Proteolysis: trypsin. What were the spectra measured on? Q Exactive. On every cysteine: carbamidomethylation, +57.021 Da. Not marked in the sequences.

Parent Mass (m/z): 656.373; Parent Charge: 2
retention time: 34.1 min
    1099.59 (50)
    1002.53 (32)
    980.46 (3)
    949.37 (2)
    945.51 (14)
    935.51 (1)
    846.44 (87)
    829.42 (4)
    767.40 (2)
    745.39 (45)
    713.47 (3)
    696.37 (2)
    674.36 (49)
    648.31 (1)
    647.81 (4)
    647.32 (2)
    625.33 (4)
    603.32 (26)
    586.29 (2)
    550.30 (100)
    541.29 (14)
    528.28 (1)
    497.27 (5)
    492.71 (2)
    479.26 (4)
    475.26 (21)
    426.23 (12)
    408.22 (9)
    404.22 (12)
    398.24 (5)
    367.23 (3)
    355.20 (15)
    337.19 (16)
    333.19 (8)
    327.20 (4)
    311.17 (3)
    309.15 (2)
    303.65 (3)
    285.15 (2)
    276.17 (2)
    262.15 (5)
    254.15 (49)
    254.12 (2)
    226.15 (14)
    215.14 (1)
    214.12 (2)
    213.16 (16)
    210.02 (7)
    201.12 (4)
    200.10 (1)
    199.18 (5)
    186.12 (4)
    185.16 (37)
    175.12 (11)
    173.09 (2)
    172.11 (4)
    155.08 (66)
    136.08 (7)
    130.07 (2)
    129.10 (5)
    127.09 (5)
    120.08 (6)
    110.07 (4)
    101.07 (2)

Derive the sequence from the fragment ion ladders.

Precursor m/z 656.373, charge 2+, neutral mass 1310.731 Da.

For the y series, read from the C-terminus and start from water plus a proton (19.018):
y1 175.12: +156.10 = R
y2 262.15: +87.03 = S
y3 333.19: +71.04 = A
y4 404.22: +71.03 = A
y5 475.26: +71.04 = A
y6 603.32: +128.06 = Q
y7 674.36: +71.04 = A
y8 745.39: +71.03 = A
y9 846.44: +101.05 = T
y10 945.51: +99.07 = V
y11 1002.53: +57.02 = G
y12 1099.59: +97.06 = P
Remainder from the last y ion to MH+: 212.15 = a mass that would fit L/I + V

b series | from N-terminus | start H+ (1.007):
b2 213.16: +212.15 = a mass that would fit L/I + V
b4 367.23: +154.07 = a mass that would fit G + P

Putting the steps together: [gap 212.15]PGVTAAQAAASR. This is not a full sequence.

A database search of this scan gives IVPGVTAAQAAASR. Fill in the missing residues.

IV accounts for the 212.15 gap (calc. 212.152).
The whole peptide comes to 1310.731 Da, against 1310.731 measured.

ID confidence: 0.99
Annotation: Imm-Q 101.07, internal PG-CO 127.09, internal PG 155.08, internal AQ-CO 172.11, internal TA 173.09, y1 175.12, a2 185.16, internal AQ 200.10, internal VT 201.12, b2 213.16, internal AAA 214.12, internal VPG 254.15, y2 262.15, y3 333.19, internal PGVT 355.20, b4 367.23, y4 404.22, internal PGVTA 426.23, y5 475.26, internal PGVTAA 497.27, y12-H2O 2+ 541.29, y12 2+ 550.30, y6-NH3 586.29, y6 603.32, y7 674.36, y8 745.39, y9 846.44, y10 945.51, y11 1002.53, y12 1099.59